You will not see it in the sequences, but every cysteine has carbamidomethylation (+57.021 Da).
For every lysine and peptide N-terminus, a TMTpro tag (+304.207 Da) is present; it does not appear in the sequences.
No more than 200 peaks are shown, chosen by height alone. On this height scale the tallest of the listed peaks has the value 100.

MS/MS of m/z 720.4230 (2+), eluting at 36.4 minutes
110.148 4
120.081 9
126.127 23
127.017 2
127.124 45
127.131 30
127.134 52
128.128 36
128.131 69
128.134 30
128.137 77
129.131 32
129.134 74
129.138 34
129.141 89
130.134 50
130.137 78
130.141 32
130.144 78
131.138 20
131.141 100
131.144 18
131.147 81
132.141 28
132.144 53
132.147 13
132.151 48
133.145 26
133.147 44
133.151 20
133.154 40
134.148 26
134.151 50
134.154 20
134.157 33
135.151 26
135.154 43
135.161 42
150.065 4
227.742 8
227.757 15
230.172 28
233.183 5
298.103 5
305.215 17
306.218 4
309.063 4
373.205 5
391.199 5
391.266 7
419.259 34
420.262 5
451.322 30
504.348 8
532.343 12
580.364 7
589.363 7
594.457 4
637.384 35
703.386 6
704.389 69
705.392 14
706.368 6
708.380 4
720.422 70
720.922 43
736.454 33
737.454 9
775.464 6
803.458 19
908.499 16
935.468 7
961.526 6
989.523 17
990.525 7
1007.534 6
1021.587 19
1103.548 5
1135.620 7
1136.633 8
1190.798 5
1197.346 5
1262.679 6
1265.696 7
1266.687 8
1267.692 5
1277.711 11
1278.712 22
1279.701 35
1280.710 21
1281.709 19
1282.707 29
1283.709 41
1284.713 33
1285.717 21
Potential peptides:
1. NLGDVGEK | high
PTMs: only the fixed ones
Monoisotopic mass: 1438.8277 Da
Precursor mass error: +2.6 ppm
Bond coverage: 7 of 7
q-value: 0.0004
Protein: Exosome complex exonuclease RRP44 (DIS3, Q9Y2L1)
Location: 419-426
Species: Homo sapiens
Precursor neutral mass: 1438.831 Da
Order taken from the database: none
Interpreted peaks: 126.127 = tag reporter, 127.124 = tag reporter, 127.131 = tag reporter, 127.134 = tag reporter, 128.128 = tag reporter, 128.131 = tag reporter, 128.134 = tag reporter, 128.137 = tag reporter, 129.131 = tag reporter, 129.134 = tag reporter, 129.138 = tag reporter, 129.141 = tag reporter, 130.134 = tag reporter, 130.137 = tag reporter, 130.141 = tag reporter, 130.144 = tag reporter, 131.138 = tag reporter, 131.141 = tag reporter, 131.144 = tag reporter, 131.147 = tag reporter, 132.141 = tag reporter, 132.144 = tag reporter, 132.147 = tag reporter, 132.151 = tag reporter, 133.145 = tag reporter, 133.147 = tag reporter, 133.151 = tag reporter, 133.154 = tag reporter, 134.148 = tag reporter, 134.151 = tag reporter, 134.154 = tag reporter, 134.157 = tag reporter, 135.151 = tag reporter, 135.154 = tag reporter, 135.161 = tag reporter, 305.215 = cleaved tag, 306.218 = cleaved tag iso1, 391.266 = a1+, 419.259 = b1+, 420.262 = b1+ iso1, 451.322 = y1+, 504.348 = a2+, 532.343 = b2+, 580.364 = y2+, 589.363 = b3+, 637.384 = y3+, 704.389 = b4+, 705.392 = b4+ iso1, 720.422 = prec++, 720.922 = prec++ iso1, 736.454 = y4+, 737.454 = y4+ iso1, 775.464 = a5+, 803.458 = b5+, 908.499 = y6+, 961.526 = a7+, 989.523 = b7+, 990.525 = b7+ iso1, 1021.587 = y7+

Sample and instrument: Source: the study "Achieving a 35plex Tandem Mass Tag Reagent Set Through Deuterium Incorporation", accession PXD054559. The analysed material came from Homo sapiens. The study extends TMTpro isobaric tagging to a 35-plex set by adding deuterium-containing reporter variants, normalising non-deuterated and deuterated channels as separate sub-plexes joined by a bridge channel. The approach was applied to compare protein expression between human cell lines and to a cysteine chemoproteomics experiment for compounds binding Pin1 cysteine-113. Sample details: material: cells. Proteolytic enzyme: trypsin. The peptide ions were fragmented by HCD.